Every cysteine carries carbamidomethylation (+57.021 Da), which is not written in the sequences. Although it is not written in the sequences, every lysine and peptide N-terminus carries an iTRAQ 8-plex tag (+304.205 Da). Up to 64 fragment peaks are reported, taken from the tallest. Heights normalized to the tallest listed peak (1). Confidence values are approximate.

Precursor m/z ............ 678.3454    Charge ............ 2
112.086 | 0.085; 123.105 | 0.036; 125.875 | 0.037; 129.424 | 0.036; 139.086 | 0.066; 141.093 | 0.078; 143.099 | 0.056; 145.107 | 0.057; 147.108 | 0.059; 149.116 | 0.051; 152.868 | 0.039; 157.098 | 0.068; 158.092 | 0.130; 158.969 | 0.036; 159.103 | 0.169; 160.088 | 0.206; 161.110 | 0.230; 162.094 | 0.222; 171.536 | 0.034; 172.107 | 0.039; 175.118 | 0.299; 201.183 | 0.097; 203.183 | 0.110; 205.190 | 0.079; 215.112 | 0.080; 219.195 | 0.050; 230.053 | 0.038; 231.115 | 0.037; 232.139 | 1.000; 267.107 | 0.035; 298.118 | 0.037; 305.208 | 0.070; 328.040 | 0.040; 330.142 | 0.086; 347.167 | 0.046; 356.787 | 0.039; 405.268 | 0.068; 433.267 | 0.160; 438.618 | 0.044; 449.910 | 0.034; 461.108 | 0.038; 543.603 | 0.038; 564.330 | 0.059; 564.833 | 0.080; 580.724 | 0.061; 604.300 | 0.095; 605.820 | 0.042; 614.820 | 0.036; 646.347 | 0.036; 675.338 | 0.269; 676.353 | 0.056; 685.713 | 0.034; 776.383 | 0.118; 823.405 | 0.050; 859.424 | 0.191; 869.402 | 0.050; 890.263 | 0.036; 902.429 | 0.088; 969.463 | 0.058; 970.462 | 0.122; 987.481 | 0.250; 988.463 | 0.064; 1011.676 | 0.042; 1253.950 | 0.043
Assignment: QM[Oxidation]TASGIDGR - 99%
Chemical formula: C47[13C]7H94N17[15N]O20S
Precursor error: -4.1 ppm
Explained intensity: 45%
Bond coverage: 7 of 9
Measured neutral mass: 1354.676 Da
Residues the ladder does not order: S5-I7
Interpreted peaks: 112.086 is immonium R-NH3; 158.092 is y1-NH3; 175.118 is y1; 215.112 is y2-NH3; 232.139 is y2; 305.208 is whole tag; 330.142 is y3-NH3; 347.167 is y3; 405.268 is a1; 433.267 is b1; 604.300 is y6; 646.347 is precursor-CH4SO^2; 675.338 is y7; 676.353 is y7 isotope; 776.383 is y8; 859.424 is y9-CH4SO

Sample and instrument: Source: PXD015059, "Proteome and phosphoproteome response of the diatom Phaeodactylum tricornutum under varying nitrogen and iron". The analysed material came from Phaeodactylum tricornutum. Sample conditions: material: cells; fraction: fraction 2. Analysis was carried out on LTQ Orbitrap Velos.